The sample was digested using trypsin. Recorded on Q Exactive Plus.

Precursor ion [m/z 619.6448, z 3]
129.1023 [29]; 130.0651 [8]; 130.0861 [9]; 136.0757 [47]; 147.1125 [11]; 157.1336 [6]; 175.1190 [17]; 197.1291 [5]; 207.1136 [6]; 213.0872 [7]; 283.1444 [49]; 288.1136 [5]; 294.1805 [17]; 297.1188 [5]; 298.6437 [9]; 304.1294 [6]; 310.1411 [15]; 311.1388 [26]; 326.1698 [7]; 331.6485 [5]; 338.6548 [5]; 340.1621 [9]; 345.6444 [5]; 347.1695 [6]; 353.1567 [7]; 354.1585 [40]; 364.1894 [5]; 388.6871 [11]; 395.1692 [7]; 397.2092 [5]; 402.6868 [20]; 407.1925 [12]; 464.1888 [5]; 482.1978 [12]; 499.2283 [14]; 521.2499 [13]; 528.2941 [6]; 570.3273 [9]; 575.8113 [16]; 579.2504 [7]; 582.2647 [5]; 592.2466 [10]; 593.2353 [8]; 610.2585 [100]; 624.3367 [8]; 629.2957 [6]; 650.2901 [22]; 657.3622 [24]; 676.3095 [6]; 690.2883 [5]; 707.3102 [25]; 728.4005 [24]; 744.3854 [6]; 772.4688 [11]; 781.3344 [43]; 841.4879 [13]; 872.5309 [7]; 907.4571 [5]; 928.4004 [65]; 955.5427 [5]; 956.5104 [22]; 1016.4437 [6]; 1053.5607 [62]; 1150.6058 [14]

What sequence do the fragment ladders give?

The precursor ion at m/z 619.6448 carries charge 3+, so its neutral mass is 1855.913 Da.

y ladder, read from the C-terminal end, beginning with water plus a proton (19.018):
y1 147.1125: +128.0947 = K
y2 294.1805: +147.0680 = F
y4 570.3273: +276.1468 = a gap (could be L/I + Y, in either order)
y5 657.3622: +87.0349 = S
y6 728.4005: +71.0383 = A
y7 841.4879: +113.0874 = L/I
y8 956.5104: +115.0225 = D
y9 1053.5607: +97.0503 = P
y10 1150.6058: +97.0451 = P
Gap from the last y ion to MH+: 706.31 = a gap of unknown composition

b fragments, read from the N-terminus, starting with one proton (1.007):
b? 353.1567: +352.1494 = a gap of unknown composition
b? 482.1978: +129.0411 = E
b? 610.2585: +128.0607 = Q
b? 707.3102: +97.0517 = P
b? 1016.4437: +309.1335 = a gap of unknown composition

These singly charged ions give only part of the sequence: <gap 352.1494>EQPPPDLAS<gap 276.1468>FK. I and L are not distinguished.

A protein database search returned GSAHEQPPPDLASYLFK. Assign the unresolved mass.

The gap of 352.1494 is GSAH, calculated 352.150.
The gap of 276.1468 is YL, calculated 276.147.
Its calculated mass is 1855.910 Da, and the precursor gives 1855.913.

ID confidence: 99%
Peak annotations: [(129.1023, "y1-H2O"), (130.0861, "y1-NH3"), (136.0757, "imm. Y"), (147.1125, "y1"), (213.0872, "int PD"), (294.1805, "y2"), (297.1188, "b6-NH3++"), (310.1411, "int PPD"), (326.1698, "int PDL"), (345.6444, "b7-NH3++"), (353.1567, "b4"), (354.1585, "b7++"), (364.1894, "int SYL"), (395.1692, "int HEQ"), (397.2092, "int PDLA"), (402.6868, "b8++"), (407.1925, "int PPPD"), (464.1888, "b5-H2O"), (482.1978, "b5"), (570.3273, "y4"), (575.8113, "y10++"), (582.2647, "a6"), (592.2466, "b6-H2O"), (593.2353, "b6-NH3"), (610.2585, "b6"), (624.3367, "y11++"), (657.3622, "y5"), (690.2883, "b7-NH3"), (707.3102, "b7"), (728.4005, "y6"), (841.4879, "y7"), (956.5104, "y8"), (1016.4437, "b10"), (1053.5607, "y9"), (1150.6058, "y10")]